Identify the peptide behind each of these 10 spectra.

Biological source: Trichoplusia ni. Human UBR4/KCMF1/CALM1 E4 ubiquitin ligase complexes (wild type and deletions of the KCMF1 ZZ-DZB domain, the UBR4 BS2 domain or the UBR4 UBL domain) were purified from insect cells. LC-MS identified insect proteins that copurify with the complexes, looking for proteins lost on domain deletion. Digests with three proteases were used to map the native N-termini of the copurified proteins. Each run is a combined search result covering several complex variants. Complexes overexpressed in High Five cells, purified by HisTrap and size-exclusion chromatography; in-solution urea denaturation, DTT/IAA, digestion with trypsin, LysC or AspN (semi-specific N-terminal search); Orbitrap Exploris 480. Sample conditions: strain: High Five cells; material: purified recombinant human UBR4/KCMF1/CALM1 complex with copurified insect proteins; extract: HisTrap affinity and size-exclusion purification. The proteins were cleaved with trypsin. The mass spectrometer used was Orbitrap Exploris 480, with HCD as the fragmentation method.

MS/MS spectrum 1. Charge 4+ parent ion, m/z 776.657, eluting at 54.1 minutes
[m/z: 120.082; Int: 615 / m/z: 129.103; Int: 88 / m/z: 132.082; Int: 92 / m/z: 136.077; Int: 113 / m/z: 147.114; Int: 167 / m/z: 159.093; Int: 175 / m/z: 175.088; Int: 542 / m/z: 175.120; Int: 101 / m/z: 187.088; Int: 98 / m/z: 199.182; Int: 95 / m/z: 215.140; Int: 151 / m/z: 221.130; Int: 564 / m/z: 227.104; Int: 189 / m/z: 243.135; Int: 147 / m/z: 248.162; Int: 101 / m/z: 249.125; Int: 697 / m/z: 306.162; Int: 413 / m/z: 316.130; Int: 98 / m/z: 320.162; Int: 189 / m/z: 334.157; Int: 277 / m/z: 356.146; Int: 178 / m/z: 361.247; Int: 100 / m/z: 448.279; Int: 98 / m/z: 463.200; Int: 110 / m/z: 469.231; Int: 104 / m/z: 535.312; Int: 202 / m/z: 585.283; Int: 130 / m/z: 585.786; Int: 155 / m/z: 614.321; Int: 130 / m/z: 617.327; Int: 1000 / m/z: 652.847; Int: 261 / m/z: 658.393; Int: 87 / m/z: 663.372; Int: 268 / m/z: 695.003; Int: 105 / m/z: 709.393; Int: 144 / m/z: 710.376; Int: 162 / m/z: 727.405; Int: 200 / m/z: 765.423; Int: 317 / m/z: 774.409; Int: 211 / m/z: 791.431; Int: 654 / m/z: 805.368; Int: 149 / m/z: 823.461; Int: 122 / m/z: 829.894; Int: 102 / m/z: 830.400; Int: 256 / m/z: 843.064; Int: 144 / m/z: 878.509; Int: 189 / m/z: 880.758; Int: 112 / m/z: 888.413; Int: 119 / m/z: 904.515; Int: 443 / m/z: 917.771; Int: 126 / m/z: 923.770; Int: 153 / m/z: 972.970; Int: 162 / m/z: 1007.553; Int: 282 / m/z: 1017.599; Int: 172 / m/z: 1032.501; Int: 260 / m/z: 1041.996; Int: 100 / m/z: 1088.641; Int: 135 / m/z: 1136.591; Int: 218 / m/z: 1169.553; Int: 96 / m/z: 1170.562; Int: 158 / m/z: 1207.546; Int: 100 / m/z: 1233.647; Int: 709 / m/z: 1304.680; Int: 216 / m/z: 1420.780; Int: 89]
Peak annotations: {"b(2)-H2O 2+": 120.082, "y(1)-H2O": 129.103, "y(1)": 147.114, "y(4)": 448.279, "y(5)": 535.312, "b(5)": 614.321, "y(6)": 663.372, "b(6)-H2O": 709.393, "b(6)-NH3": 710.376, "b(6)": 727.405, "y(7)-NH3": 774.409, "y(7)": 791.431, "b(7)-NH3": 823.461, "y(8)": 904.515, "y(9)": 1017.599, "y(10)": 1088.641, "y(14)": 1420.780}
Top hit: QKDELIIEGNSLEDVSSSAALIQQSTTVK
Assignment confidence: fairly confident
Not ruled out: -

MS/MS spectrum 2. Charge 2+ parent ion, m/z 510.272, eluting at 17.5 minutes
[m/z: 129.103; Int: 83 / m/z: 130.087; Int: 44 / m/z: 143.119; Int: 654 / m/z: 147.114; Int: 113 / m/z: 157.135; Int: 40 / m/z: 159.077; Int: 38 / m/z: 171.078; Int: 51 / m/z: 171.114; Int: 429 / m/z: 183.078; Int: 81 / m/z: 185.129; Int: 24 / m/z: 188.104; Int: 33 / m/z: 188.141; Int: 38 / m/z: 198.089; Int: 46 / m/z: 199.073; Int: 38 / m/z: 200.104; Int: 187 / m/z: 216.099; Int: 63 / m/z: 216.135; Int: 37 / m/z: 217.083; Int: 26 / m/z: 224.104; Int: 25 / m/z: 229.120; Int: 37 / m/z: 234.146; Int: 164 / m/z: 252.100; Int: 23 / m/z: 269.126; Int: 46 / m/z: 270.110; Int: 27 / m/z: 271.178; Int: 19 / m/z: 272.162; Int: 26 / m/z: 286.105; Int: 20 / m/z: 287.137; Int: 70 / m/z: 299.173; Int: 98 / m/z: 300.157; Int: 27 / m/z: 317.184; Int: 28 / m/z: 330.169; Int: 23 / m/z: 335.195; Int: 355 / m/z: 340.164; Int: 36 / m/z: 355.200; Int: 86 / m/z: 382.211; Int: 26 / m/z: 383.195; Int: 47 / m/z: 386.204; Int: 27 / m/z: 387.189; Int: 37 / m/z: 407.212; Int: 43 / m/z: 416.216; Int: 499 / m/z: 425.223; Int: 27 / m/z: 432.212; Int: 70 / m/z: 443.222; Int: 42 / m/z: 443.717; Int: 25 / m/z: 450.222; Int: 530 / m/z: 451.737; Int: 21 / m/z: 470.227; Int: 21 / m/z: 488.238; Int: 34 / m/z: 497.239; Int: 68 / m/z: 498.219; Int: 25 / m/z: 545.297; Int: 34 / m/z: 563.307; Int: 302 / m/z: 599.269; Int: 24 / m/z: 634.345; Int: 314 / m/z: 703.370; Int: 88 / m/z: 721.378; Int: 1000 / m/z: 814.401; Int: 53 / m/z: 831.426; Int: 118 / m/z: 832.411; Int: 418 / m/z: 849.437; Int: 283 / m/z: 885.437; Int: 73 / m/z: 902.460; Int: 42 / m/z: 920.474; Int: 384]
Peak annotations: {"y(1)-H2O": 129.103, "y(1)-NH3": 130.087, "a(2)": 143.119, "y(1)": 147.114, "int. AI-CO": 157.135, "int. SA": 159.077, "b(2)": 171.114, "int. AI": 185.129, "int. QS-CO": 188.104, "int. QS-H2O": 198.089, "int. DT-H2O": 199.073, "int. AQ": 200.104, "int. QS": 216.099, "y(2)-H2O": 216.135, "int. DT": 217.083, "int. ID": 229.120, "y(2)": 234.146, "int. AQS-H2O": 269.126, "a(3)": 271.178, "int. SAI": 272.162, "int. AQS": 287.137, "b(3)": 299.173, "int. AID": 300.157, "y(3)-H2O": 317.184, "int. IDT": 330.169, "y(3)": 335.195, "b(4)": 386.204, "int. SAID": 387.189, "y(8)-H2O 2+": 416.216, "y(8) 2+": 425.223, "y(4)-H2O": 432.212, "y(4)": 450.222, "y(9)-H2O 2+": 451.737, "y(5)-H2O": 545.297, "y(5)": 563.307, "y(6)": 634.345, "y(7)-H2O": 703.370, "y(7)": 721.378, "y(8)-H2O": 831.426, "y(8)-NH3": 832.411, "y(8)": 849.437, "y(9)-H2O": 902.460, "y(9)": 920.474}
Top hit: VAQSAIDTSK
Assignment confidence: confident
Not ruled out: -

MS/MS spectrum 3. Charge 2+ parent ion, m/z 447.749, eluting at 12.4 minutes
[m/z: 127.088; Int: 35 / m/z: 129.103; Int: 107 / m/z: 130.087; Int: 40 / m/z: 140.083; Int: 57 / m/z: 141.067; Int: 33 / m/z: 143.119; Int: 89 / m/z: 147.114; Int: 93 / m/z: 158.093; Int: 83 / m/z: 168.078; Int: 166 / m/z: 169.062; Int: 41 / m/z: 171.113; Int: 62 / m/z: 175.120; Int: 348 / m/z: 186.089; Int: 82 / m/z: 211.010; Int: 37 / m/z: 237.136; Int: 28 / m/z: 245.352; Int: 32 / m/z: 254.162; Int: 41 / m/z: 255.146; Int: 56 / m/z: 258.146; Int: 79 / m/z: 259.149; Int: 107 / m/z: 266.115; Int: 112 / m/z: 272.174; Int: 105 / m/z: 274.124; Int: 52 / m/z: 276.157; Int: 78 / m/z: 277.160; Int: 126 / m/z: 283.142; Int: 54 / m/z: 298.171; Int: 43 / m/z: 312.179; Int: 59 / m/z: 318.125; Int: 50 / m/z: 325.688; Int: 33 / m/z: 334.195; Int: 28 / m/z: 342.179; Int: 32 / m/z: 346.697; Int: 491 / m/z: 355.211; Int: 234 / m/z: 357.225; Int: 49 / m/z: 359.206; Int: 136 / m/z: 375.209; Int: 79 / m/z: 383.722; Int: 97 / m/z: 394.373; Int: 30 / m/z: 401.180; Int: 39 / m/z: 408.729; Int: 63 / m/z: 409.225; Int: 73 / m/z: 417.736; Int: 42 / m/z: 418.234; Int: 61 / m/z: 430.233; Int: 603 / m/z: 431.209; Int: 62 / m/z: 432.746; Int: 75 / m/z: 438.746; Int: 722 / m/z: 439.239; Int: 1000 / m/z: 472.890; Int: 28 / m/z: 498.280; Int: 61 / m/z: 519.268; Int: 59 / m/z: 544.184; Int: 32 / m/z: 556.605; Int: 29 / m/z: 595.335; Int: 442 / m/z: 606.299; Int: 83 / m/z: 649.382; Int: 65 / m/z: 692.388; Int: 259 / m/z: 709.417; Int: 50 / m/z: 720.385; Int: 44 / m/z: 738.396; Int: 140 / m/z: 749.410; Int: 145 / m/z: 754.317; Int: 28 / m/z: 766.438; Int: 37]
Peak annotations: {"a(2)": 158.093, "b(2)-H2O": 168.078, "b(2)-NH3": 169.062, "y(1)": 175.120, "b(2)": 186.089, "y(2)-H2O": 254.162, "a(3)": 255.146, "b(3)-NH3": 266.115, "y(2)": 272.174, "b(3)": 283.142, "y(5)-NH3 2+": 298.171, "y(3)-NH3": 342.179, "y(6)-NH3 2+": 346.697, "y(6) 2+": 355.211, "y(3)": 359.206, "y(7)-NH3 2+": 375.209, "y(7) 2+": 383.722, "p-H2O 2+": 438.746, "p-NH3 2+": 439.239, "y(4)-NH3": 498.280, "b(5)-NH3": 519.268, "y(5)-NH3": 595.335, "b(6)-NH3": 606.299, "y(6)-NH3": 692.388, "y(6)": 709.417, "b(7)": 720.385, "y(7)-NH3": 749.410, "y(7)": 766.438}
Top hit: QGPPRSPR
Assignment confidence: fairly confident
Not ruled out: -

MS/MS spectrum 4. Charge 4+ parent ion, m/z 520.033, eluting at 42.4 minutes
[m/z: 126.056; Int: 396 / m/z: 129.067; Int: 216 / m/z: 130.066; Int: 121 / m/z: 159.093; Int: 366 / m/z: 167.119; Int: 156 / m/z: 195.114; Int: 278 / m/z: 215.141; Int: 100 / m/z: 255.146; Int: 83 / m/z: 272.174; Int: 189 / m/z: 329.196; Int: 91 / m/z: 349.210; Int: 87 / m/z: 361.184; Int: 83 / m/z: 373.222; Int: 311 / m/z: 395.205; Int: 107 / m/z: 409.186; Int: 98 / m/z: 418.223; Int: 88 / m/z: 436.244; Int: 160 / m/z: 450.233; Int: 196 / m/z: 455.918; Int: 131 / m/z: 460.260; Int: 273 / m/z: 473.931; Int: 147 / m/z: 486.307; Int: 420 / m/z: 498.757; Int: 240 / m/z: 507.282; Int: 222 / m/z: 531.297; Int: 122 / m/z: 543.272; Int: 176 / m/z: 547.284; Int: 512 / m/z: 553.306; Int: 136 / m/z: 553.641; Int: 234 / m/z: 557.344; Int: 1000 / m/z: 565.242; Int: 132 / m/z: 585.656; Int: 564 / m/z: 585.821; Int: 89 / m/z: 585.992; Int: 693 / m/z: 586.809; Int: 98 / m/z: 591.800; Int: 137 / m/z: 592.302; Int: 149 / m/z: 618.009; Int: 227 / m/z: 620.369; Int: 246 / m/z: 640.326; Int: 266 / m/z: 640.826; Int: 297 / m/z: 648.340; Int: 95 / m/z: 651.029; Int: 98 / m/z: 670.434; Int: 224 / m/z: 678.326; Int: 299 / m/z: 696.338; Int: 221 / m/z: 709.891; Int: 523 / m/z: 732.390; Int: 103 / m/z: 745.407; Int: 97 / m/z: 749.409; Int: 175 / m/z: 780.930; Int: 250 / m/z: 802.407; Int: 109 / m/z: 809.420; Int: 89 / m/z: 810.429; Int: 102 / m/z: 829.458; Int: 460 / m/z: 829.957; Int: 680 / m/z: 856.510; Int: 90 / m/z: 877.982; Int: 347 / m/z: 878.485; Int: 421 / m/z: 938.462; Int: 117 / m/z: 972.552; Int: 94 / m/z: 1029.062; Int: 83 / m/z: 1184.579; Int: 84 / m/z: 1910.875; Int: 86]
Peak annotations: {"b(2)": 129.067, "imm(W)": 159.093, "y(2)-NH3": 255.146, "y(2)": 272.174, "y(3)": 373.222, "int. PPPPA": 460.260, "y(4)": 486.307, "int. PPPPAA": 531.297, "y(15) 3+": 553.306, "y(15) 3+ iso1": 553.641, "y(5)": 557.344, "y(16) 3+": 585.656, "y(16) 3+ iso1": 585.992, "y(17) 3+": 618.009, "y(6)": 670.434, "y(12) 2+": 709.891, "y(13) 2+": 745.407, "y(14) 2+": 780.930, "y(15) 2+": 829.458, "y(15) 2+ iso1": 829.957, "y(7)": 856.510, "y(16) 2+": 877.982, "y(16) 2+ iso1": 878.485}
Top hit: GAPPPPAAPGRHDWLALTPR
Assignment confidence: confident
Not ruled out: -

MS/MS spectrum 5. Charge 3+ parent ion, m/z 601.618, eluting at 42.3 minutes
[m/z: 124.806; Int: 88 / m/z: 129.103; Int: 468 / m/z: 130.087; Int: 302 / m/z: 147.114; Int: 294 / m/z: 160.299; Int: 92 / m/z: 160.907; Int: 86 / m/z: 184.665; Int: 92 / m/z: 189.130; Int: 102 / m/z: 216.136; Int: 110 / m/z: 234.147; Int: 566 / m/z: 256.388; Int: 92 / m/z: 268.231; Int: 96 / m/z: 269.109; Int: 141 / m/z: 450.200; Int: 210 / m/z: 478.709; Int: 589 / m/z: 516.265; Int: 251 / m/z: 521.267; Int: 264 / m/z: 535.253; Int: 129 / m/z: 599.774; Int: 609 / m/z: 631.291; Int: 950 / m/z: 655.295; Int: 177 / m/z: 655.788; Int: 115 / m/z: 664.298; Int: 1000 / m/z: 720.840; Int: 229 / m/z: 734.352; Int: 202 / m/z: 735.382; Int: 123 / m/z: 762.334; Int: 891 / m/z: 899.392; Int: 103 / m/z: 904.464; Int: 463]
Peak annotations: {"y(1)-H2O": 129.103, "y(1)-NH3": 130.087, "y(1)": 147.114, "y(2)-H2O": 216.136, "y(2)": 234.147, "int. MH": 269.109, "b(7) 2+": 450.200, "b(8) 2+": 478.709, "b(4)": 516.265, "y(9) 2+": 521.267, "b(9) 2+": 535.253, "b(10) 2+": 599.774, "b(5)": 631.291, "b(11)-H2O 2+": 655.295, "b(11)-NH3 2+": 655.788, "b(11) 2+": 664.298, "b(12) 2+": 720.840, "b(6)": 762.334, "b(7)": 899.392, "y(8)": 904.464}
Top hit: RMLDDMHGLEELESK
Assignment confidence: confident
Not ruled out: -

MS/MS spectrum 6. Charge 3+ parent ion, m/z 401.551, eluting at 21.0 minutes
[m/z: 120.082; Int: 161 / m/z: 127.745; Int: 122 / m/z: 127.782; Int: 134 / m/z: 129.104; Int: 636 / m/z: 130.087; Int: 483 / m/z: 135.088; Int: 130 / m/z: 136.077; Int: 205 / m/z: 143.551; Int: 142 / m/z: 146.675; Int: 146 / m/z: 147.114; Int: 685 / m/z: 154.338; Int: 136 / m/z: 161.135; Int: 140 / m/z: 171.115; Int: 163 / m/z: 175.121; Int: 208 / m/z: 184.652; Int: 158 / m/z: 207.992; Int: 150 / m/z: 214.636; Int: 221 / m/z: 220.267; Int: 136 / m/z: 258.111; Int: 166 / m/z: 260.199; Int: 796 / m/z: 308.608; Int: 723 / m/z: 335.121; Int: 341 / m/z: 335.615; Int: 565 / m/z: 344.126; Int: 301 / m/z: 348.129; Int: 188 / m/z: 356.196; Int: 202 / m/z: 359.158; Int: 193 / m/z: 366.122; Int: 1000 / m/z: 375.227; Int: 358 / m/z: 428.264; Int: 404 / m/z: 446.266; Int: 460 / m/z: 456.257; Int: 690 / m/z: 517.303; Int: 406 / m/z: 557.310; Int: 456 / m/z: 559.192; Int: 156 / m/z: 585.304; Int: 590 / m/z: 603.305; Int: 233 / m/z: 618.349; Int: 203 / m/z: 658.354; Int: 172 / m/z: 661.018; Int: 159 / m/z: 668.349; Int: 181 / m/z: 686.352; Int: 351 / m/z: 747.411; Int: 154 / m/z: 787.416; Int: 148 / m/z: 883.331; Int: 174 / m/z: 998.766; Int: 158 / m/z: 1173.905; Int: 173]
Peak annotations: {"y(1)-H2O": 129.104, "y(1)-NH3": 130.087, "y(1)": 147.114, "int. AAD": 258.111, "y(2)": 260.199, "int. TAAD": 359.158, "y(3)": 375.227, "a(4)": 428.264, "y(4)": 446.266, "b(4)": 456.257, "y(5)": 517.303, "a(5)": 557.310, "b(5)": 585.304, "y(6)": 618.349, "a(6)": 658.354, "b(6)": 686.352}
Top hit: LRGEETAADIK
Assignment confidence: confident
Not ruled out: -

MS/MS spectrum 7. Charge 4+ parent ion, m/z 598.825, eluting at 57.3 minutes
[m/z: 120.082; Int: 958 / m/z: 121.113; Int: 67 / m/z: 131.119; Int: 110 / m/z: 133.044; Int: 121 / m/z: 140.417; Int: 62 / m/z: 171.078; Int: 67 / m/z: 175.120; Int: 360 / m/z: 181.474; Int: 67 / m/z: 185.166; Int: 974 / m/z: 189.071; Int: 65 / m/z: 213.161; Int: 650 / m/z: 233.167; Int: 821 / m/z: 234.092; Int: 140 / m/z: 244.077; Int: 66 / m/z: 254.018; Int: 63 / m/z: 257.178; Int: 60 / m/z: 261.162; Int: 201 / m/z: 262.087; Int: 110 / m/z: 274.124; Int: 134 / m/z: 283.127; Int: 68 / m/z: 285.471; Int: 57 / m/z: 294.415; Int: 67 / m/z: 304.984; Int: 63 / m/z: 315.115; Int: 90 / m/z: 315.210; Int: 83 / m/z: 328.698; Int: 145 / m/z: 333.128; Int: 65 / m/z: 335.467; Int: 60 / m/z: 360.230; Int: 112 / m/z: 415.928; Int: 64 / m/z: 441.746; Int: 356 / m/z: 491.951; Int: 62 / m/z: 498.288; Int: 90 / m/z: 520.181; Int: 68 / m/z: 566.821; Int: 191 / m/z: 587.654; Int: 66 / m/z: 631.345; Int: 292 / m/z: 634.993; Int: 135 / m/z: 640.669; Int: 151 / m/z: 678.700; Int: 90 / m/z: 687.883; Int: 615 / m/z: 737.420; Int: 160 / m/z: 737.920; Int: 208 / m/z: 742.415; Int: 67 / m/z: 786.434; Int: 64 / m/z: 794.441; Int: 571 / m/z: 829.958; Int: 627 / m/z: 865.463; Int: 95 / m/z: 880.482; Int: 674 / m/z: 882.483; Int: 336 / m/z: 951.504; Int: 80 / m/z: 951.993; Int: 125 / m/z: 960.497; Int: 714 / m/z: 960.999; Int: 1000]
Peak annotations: {"imm(F)": 120.082, "imm(C(cam))": 133.044, "y(1)": 175.120, "a(2)": 185.166, "b(2)": 213.161, "int. LF-CO": 233.167, "int. C(cam)T-CO": 234.092, "int. C(cam)T-H2O": 244.077, "int. LF": 261.162, "int. C(cam)T": 262.087, "int. IC(cam)": 274.124, "y(5) 2+": 328.698, "b(3)": 360.230, "y(7) 2+": 441.746, "y(12) 3+": 491.951, "y(8) 2+": 498.288, "y(9) 2+": 566.821, "y(10) 2+": 631.345, "y(16) 3+": 640.669, "y(11) 2+": 687.883, "y(12) 2+": 737.420, "y(12) 2+ iso1": 737.920, "y(13) 2+": 794.441, "y(14) 2+": 829.958, "y(7)-NH3": 865.463, "y(15) 2+": 880.482, "y(7)": 882.483, "y(16)-NH3 2+": 951.993, "y(16) 2+": 960.497, "y(16) 2+ iso1": 960.999}
Top hit: VLFIC(cam)TANVIEHIPEPLRDR
Assignment confidence: confident
Not ruled out: -

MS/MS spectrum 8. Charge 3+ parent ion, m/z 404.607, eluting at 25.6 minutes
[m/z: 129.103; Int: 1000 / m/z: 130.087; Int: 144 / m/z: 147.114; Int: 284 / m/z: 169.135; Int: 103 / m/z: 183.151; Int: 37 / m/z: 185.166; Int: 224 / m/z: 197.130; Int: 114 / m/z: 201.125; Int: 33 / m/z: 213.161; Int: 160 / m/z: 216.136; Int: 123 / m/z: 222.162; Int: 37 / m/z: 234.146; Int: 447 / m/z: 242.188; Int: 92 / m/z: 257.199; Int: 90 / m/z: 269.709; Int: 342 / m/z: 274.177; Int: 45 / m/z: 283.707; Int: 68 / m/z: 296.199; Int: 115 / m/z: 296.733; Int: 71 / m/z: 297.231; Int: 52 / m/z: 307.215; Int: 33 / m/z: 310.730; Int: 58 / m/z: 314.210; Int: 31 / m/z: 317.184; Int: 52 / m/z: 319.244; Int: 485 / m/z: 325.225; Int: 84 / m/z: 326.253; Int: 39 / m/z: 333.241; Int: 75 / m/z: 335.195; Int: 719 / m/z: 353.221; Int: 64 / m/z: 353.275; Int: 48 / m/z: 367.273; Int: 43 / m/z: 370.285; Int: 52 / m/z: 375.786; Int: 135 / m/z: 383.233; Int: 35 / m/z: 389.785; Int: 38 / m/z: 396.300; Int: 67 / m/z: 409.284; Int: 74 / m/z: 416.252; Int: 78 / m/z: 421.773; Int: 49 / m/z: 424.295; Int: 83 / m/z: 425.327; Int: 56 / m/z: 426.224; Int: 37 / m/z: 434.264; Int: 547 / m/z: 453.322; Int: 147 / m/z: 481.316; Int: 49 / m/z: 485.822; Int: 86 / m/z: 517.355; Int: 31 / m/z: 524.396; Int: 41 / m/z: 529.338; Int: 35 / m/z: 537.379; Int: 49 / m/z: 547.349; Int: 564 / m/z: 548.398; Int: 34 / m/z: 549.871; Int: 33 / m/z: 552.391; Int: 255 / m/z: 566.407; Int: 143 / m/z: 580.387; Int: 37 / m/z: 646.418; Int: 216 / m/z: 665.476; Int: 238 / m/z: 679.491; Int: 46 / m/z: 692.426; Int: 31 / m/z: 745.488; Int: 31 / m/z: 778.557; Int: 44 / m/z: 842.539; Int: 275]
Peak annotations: {"y(1)-H2O": 129.103, "y(1)-NH3": 130.087, "y(1)": 147.114, "int. PV-CO": 169.135, "int. VL-CO": 185.166, "int. PV": 197.130, "int. VT": 201.125, "int. VL": 213.161, "y(2)-H2O": 216.136, "y(2)": 234.146, "b(2)": 242.188, "int. KK": 257.199, "y(5) 2+": 274.177, "b(5) 2+": 283.707, "int. PVV": 296.199, "int. LVT": 314.210, "y(3)-H2O": 317.184, "int. KPV": 325.225, "b(6) 2+": 333.241, "y(3)": 335.195, "b(3)": 370.285, "b(7) 2+": 389.785, "int. PVVL": 409.284, "y(4)-H2O": 416.252, "y(8) 2+": 421.773, "int. KPVV": 424.295, "y(4)": 434.264, "int. KKPV": 453.322, "y(9) 2+": 485.822, "y(5)-H2O": 529.338, "y(5)": 547.349, "b(5)-H2O": 548.398, "y(10) 2+": 549.871, "b(5)": 566.407, "y(6)": 646.418, "b(6)": 665.476, "y(7)": 745.488, "b(7)": 778.557, "y(8)": 842.539}
Top hit: LKKPVVLVTSK
Assignment confidence: confident
Not ruled out: -

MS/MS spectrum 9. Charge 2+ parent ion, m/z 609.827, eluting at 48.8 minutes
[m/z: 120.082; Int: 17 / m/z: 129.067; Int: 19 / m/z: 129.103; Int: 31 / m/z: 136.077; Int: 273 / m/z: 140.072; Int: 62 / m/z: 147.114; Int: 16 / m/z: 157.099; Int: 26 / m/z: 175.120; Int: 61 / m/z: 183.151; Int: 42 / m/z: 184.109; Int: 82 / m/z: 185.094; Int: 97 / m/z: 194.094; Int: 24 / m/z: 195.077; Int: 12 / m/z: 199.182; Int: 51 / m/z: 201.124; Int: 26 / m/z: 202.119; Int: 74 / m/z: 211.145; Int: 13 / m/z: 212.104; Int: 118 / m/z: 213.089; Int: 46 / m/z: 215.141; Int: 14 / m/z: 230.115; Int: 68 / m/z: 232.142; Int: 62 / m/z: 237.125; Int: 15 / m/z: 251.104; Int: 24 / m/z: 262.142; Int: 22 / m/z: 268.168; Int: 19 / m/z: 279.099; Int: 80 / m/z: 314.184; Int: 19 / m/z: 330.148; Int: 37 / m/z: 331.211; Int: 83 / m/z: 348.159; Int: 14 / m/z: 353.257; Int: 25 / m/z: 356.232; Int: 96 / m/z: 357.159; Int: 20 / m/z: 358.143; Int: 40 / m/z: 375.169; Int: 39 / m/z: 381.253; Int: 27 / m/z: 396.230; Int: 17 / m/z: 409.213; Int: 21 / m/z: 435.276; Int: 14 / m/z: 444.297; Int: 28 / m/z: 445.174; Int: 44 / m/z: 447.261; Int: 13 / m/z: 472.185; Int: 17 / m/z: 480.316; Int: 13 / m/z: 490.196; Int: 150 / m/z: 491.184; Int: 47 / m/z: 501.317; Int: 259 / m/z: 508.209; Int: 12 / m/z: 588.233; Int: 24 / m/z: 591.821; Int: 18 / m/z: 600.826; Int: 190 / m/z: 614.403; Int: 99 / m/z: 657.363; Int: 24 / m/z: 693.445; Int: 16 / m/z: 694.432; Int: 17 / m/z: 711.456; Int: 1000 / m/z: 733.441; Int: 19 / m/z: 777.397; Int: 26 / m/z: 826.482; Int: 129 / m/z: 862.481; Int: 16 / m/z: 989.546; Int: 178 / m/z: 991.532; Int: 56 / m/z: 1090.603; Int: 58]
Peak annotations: {"int. VG-CO": 129.103, "imm(Y)": 136.077, "int. VG": 157.099, "y(1)": 175.120, "int. PL-CO": 183.151, "a(2)": 202.119, "int. PL": 211.145, "b(2)-H2O": 212.104, "b(2)-NH3": 213.089, "b(2)": 230.115, "y(2)": 232.142, "int. YD-CO": 251.104, "int. PLG": 268.168, "int. YD": 279.099, "y(3)-NH3": 314.184, "y(3)": 331.211, "y(7) 2+": 356.232, "b(3)-H2O": 375.169, "int. PLGL": 381.253, "y(4)": 444.297, "b(4)-H2O": 490.196, "b(4)-NH3": 491.184, "y(5)": 501.317, "b(4)": 508.209, "b(5)-NH3": 588.233, "p-H2O 2+": 600.826, "y(6)": 614.403, "y(7)-NH3": 694.432, "y(7)": 711.456, "y(8)": 826.482, "y(9)": 989.546, "y(10)": 1090.603}
Top hit: QTYDPLGLVGR
Assignment confidence: confident
Not ruled out: -

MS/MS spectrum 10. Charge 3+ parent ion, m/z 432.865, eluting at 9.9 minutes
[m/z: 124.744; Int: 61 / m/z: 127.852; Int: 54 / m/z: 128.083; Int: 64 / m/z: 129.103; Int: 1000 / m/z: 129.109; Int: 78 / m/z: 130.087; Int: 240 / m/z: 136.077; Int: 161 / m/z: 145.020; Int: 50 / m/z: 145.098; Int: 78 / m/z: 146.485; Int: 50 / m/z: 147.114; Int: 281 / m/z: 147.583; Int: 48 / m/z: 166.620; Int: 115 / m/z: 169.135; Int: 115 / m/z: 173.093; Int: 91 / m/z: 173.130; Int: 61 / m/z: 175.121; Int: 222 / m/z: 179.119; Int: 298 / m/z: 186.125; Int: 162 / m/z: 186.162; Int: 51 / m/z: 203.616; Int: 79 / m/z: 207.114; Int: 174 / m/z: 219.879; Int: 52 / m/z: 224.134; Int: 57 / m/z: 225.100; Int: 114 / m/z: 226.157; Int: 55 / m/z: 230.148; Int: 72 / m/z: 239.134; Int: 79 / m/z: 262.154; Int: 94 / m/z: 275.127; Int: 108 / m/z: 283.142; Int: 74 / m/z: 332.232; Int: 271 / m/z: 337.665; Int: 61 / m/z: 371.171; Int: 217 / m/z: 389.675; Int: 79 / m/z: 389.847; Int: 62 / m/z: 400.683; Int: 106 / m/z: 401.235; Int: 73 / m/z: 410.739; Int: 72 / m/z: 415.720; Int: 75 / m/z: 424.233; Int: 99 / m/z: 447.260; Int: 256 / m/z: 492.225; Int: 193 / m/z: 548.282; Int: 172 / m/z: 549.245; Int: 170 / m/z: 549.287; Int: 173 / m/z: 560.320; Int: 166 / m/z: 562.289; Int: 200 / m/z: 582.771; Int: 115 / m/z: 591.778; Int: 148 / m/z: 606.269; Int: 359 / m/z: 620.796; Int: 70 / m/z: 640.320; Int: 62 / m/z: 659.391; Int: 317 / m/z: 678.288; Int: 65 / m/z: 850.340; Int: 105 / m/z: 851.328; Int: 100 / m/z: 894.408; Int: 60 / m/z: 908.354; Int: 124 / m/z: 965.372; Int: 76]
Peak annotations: {"y(1)-H2O": 129.103, "y(1)-NH3": 130.087, "imm(Y)": 136.077, "y(1)": 147.114, "y(3) 2+": 166.620, "y(4) 2+": 224.134, "y(3)": 332.232, "y(4)": 447.260, "int. GRYD": 492.225, "y(5)": 562.289, "y(10)-H2O 2+": 582.771, "y(10) 2+": 591.778, "b(6)": 606.269, "b(8)": 850.340, "b(9)": 965.372}
Top hit: GGGRYDEDDGKK
Assignment confidence: confident
Not ruled out: -